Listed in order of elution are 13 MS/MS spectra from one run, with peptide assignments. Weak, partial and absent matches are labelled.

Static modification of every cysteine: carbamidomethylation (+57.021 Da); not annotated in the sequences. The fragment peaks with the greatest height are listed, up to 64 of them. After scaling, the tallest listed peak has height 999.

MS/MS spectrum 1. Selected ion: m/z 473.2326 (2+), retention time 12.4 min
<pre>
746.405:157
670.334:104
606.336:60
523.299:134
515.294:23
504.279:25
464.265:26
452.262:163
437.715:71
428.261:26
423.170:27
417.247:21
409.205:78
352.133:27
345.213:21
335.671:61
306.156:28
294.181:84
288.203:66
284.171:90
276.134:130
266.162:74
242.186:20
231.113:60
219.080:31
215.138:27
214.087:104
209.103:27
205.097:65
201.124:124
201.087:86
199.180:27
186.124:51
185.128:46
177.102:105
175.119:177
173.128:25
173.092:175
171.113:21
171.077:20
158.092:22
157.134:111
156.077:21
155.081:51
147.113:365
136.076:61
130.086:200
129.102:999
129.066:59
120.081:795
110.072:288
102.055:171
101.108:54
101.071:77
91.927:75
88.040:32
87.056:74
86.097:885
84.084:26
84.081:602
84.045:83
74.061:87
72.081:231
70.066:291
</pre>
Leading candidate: AGFM[+15.9949]APAHK, 0.90
Formula: C42H64N12O11S
Error: -3.4 ppm
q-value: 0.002
Residues whose order the peaks leave open: P6-A7
Annotated peaks:
<pre>
746.405:157 none
670.334:104 y6
606.336:60 y6-CH4SO
523.299:134 y5
515.294:23 none
504.279:25 none
464.265:26 none
452.262:163 y4
437.715:71 y8(2+)
428.261:26 none
423.170:27 b4
417.247:21 none
409.205:78 y7(2+)
352.133:27 int GFM[+15.9949]
345.213:21 none
335.671:61 y6(2+)
306.156:28 int PAH
294.181:84 none
288.203:66 none
284.171:90 y2
276.134:130 b3
266.162:74 y2-H2O
242.186:20 none
231.113:60 none
219.080:31 none
215.138:27 none
214.087:104 none
209.103:27 none
205.097:65 none
201.124:124 none
201.087:86 none
199.180:27 none
186.124:51 none
185.128:46 none
177.102:105 none
175.119:177 none
173.128:25 none
173.092:175 none
171.113:21 none
171.077:20 none
158.092:22 none
157.134:111 none
156.077:21 none
155.081:51 none
147.113:365 y1
136.076:61 none
130.086:200 y1-NH3
129.102:999 y1-H2O
129.066:59 b2
120.081:795 Imm-F
110.072:288 Imm-H
102.055:171 none
101.108:54 Imm-K
101.071:77 a2
91.927:75 none
88.040:32 none
87.056:74 none
86.097:885 none
84.084:26 none
84.081:602 Imm-K-NH3
84.045:83 none
74.061:87 none
72.081:231 none
70.066:291 Imm-P
</pre>

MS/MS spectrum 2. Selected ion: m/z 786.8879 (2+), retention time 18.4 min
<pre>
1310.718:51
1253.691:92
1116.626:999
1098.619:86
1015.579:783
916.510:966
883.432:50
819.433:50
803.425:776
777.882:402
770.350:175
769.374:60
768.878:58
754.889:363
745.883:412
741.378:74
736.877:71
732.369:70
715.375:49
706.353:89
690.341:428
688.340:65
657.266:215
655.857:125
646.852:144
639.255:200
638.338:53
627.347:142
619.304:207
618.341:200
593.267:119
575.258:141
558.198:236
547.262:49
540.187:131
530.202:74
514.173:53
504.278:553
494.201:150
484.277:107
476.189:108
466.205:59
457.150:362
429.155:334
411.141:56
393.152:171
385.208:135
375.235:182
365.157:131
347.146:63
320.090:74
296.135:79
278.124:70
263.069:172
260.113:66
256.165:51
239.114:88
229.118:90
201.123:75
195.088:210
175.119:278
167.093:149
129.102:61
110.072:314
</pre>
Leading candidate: no confident match

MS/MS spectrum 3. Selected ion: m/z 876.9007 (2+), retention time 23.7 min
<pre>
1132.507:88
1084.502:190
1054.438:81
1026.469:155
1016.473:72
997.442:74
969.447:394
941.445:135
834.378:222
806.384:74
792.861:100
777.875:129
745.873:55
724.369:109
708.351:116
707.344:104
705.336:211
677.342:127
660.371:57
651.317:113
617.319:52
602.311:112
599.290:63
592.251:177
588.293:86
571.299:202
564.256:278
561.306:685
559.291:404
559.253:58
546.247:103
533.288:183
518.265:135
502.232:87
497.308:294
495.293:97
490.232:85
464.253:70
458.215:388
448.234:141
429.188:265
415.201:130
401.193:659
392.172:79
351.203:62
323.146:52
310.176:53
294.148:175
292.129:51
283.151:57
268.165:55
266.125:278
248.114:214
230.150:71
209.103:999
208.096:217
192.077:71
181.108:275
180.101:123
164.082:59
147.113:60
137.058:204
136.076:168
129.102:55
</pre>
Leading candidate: no confident match

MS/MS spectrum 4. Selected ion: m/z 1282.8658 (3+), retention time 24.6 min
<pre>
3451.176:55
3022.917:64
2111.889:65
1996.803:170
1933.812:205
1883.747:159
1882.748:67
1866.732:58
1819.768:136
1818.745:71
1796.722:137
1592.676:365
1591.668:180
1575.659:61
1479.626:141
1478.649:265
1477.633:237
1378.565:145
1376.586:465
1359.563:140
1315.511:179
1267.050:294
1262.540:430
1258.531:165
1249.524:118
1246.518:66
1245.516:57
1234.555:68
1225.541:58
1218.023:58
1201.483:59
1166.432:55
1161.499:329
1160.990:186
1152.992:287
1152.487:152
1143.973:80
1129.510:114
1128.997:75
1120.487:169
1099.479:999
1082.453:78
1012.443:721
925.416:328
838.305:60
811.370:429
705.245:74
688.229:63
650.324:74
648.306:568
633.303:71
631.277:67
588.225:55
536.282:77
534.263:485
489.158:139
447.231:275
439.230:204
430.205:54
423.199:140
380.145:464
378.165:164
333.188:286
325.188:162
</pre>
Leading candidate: SEYVDGSNDSFNPNPNINSGM[+15.9949]NTNYSSNYNSNTGR, 0.99
Formula: C156H228N48O65S
Error: +0.6 ppm
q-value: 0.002
Residues whose order the peaks leave open: S1-Y3, V4-N12, P15-I17, S19-M21, T33-R35
Annotated peaks:
<pre>
3451.176:55 none
3022.917:64 none
2111.889:65 none
1996.803:170 y18
1933.812:205 none
1883.747:159 none
1882.748:67 y17
1866.732:58 none
1819.768:136 none
1818.745:71 none
1796.722:137 none
1592.676:365 none
1591.668:180 y14
1575.659:61 none
1479.626:141 none
1478.649:265 none
1477.633:237 y13
1378.565:145 none
1376.586:465 y12
1359.563:140 y12-NH3
1315.511:179 b12
1267.050:294 none
1262.540:430 y11
1258.531:165 none
1249.524:118 none
1246.518:66 y11-NH3 13C
1245.516:57 y11-NH3
1234.555:68 none
1225.541:58 none
1218.023:58 y22(2+)
1201.483:59 none
1166.432:55 none
1161.499:329 y21(2+) 13C
1160.990:186 y21(2+)
1152.992:287 y21-NH3(2+) 13C
1152.487:152 y21-NH3(2+)
1143.973:80 none
1129.510:114 none
1128.997:75 y21-CH4SO(2+)
1120.487:169 none
1099.479:999 y10
1082.453:78 y10-NH3
1012.443:721 y9
925.416:328 y8
838.305:60 none
811.370:429 y7
705.245:74 none
688.229:63 none
650.324:74 int PNPNIN
648.306:568 y6
633.303:71 none
631.277:67 y6-NH3
588.225:55 none
536.282:77 int PNPNI
534.263:485 y5
489.158:139 none
447.231:275 y4
439.230:204 int NPNI
430.205:54 y4-NH3
423.199:140 int NPNP
380.145:464 b3
378.165:164 int YVD
333.188:286 y3
325.188:162 int PNI
</pre>

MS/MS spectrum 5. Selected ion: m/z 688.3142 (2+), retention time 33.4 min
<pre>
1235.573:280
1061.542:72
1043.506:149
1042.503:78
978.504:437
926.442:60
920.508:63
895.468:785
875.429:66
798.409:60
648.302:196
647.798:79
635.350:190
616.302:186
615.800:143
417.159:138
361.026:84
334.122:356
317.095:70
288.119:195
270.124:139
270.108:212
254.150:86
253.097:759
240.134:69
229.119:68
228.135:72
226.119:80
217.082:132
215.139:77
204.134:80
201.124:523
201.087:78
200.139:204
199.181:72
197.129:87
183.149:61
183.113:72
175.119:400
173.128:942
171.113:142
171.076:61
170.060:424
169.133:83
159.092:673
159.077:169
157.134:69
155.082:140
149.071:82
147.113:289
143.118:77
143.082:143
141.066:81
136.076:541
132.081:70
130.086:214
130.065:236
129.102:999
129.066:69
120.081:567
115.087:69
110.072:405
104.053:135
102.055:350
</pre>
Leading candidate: WM[+15.9949]M[+15.9949]PYFELAR, 0.85
Formula: C64H90N14O16S2
Error: +2.7 ppm
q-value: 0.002
Residues whose order the peaks leave open: W1-M2, F6-A9
Annotated peaks:
<pre>
1235.573:280 none
1061.542:72 none
1043.506:149 none
1042.503:78 y8
978.504:437 y8-CH4SO
926.442:60 none
920.508:63 none
895.468:785 y7
875.429:66 none
798.409:60 y6
648.302:196 none
647.798:79 none
635.350:190 y5
616.302:186 none
615.800:143 none
417.159:138 b3-CH4SO
361.026:84 none
334.122:356 b2
317.095:70 none
288.119:195 none
270.124:139 b2-CH4SO
270.108:212 none
254.150:86 none
253.097:759 none
240.134:69 none
229.119:68 none
228.135:72 none
226.119:80 none
217.082:132 none
215.139:77 none
204.134:80 none
201.124:523 none
201.087:78 none
200.139:204 none
199.181:72 none
197.129:87 none
183.149:61 none
183.113:72 none
175.119:400 y1
173.128:942 none
171.113:142 none
171.076:61 none
170.060:424 none
169.133:83 none
159.092:673 Imm-W
159.077:169 none
157.134:69 none
155.082:140 none
149.071:82 none
147.113:289 none
143.118:77 none
143.082:143 none
141.066:81 none
136.076:541 Imm-Y
132.081:70 none
130.086:214 none
130.065:236 none
129.102:999 none
129.066:69 none
120.081:567 Imm-F
115.087:69 none
110.072:405 none
104.053:135 Imm-M
102.055:350 Imm-E
</pre>

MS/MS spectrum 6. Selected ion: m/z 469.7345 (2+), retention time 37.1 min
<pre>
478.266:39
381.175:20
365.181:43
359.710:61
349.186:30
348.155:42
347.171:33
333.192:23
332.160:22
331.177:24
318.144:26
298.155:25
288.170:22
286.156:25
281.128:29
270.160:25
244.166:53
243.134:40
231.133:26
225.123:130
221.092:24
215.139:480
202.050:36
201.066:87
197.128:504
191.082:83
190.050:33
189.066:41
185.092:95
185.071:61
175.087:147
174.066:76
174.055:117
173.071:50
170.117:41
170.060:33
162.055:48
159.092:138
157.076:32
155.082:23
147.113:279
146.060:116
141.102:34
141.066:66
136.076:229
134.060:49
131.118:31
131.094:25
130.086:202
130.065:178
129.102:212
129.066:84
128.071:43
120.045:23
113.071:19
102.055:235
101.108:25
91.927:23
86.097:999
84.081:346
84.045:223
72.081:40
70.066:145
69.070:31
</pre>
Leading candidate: unknown

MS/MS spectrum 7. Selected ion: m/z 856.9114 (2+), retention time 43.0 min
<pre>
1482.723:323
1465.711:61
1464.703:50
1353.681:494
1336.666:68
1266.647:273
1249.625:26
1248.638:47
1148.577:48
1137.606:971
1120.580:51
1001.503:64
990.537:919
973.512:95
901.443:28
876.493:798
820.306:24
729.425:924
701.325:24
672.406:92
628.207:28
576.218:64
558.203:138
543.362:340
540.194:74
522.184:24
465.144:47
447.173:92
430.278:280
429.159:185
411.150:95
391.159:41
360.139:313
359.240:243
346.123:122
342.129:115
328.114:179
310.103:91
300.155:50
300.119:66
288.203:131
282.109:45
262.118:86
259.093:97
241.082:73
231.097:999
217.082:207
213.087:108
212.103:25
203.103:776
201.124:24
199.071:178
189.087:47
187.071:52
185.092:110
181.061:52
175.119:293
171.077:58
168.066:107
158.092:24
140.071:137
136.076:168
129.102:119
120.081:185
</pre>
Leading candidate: unknown

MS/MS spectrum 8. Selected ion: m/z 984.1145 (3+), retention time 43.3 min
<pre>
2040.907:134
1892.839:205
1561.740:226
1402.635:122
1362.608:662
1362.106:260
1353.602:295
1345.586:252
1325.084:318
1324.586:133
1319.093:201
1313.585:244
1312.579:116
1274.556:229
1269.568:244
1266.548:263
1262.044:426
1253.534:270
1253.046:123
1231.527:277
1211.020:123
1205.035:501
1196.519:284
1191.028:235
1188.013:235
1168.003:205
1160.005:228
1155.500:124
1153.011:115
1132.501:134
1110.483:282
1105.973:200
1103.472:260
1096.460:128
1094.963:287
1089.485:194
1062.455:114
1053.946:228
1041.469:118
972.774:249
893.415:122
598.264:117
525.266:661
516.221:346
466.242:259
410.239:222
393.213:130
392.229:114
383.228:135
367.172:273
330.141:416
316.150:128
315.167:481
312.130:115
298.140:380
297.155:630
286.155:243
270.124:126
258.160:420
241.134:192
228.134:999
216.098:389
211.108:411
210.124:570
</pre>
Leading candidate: no peptide assigned

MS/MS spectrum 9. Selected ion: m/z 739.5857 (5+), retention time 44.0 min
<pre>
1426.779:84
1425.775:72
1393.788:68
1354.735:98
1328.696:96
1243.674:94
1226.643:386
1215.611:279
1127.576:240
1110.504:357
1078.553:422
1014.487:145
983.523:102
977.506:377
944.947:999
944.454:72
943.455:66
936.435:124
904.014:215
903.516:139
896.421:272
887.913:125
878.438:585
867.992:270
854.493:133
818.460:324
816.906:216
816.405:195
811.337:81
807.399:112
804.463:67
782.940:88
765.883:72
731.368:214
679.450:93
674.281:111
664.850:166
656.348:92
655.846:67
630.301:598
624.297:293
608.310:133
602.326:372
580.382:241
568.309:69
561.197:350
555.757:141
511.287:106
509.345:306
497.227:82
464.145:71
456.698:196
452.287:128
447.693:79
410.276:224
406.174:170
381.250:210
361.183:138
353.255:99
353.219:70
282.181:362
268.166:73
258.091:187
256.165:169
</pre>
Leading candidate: not identified

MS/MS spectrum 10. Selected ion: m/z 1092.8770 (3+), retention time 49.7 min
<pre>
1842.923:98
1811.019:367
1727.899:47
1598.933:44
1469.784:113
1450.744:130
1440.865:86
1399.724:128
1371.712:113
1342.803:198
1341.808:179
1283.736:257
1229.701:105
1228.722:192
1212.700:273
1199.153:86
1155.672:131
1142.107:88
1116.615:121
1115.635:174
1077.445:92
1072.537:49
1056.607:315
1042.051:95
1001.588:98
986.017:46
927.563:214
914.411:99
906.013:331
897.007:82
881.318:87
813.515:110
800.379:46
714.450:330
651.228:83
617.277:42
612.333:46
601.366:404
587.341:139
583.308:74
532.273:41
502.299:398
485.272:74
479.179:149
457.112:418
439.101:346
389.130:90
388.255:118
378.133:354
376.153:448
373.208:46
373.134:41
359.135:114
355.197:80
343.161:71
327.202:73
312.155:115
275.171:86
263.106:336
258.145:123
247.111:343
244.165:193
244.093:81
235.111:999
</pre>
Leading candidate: no reliable match

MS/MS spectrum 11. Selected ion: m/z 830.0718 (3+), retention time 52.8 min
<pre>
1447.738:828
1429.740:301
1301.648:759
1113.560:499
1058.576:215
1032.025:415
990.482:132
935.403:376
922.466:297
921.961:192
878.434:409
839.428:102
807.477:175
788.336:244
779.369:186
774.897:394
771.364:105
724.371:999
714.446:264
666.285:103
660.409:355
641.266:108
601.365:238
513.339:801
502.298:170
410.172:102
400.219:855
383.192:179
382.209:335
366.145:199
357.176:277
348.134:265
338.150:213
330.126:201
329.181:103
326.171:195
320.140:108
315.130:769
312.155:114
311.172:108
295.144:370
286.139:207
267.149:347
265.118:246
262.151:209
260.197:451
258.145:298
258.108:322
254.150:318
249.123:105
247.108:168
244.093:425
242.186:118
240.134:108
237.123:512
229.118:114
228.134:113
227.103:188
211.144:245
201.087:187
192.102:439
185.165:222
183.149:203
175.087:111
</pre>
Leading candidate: no reliable match

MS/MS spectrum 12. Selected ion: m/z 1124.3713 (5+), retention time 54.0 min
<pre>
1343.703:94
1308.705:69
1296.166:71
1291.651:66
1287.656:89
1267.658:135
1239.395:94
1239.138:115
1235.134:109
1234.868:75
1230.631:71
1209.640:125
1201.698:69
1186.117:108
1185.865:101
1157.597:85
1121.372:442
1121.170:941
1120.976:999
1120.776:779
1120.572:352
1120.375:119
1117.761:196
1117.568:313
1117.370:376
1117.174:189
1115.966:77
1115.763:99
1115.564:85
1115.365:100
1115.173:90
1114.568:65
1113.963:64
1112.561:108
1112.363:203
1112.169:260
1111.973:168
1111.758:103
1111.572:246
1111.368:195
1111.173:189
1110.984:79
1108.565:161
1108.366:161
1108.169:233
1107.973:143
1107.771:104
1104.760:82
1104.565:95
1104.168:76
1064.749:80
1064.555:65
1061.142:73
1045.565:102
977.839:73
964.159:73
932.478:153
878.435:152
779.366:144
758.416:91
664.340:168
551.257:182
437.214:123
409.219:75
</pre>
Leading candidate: no confident match

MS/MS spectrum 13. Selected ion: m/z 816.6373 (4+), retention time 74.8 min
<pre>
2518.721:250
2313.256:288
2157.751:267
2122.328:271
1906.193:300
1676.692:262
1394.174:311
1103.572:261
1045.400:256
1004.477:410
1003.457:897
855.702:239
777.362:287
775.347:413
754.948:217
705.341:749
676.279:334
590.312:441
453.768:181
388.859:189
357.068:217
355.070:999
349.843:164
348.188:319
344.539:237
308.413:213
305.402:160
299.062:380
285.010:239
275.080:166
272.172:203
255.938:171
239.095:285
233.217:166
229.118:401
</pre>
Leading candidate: unassigned

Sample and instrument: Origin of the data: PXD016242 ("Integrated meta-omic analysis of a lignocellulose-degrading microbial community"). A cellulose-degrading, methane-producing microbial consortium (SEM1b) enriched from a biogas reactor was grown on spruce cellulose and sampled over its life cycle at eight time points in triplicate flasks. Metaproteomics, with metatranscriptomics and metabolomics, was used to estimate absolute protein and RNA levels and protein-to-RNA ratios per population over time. Sample conditions: organism: SEM1b microbial consortium (Ruminiclostridium thermocellum, Coprothermobacter proteolyticus, Methanothermobacter thermautotrophicus and others); material: cells from culture; medium: spruce cellulose medium; time: 13 h. Peptides were produced with trypsin as the protease. Spectra were acquired by HCD fragmentation; the instrument was Q Exactive.